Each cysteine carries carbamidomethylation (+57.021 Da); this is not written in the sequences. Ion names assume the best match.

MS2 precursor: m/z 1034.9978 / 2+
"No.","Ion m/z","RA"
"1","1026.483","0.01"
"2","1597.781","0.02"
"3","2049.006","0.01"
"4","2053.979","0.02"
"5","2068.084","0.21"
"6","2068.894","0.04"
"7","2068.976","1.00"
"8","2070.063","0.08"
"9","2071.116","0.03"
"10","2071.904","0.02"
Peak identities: 1597.781 y15, 1026.483 precursor-NH3++, 2068.976 precursor
Proposed peptide: DLNEPVHMDSNIGSALSNR [about even]

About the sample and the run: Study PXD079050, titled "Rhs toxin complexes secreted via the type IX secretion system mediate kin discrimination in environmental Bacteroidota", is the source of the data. This one is from Chryseobacterium nematophagum. Protease used: trypsin. Acquisition was done on timsTOF HT.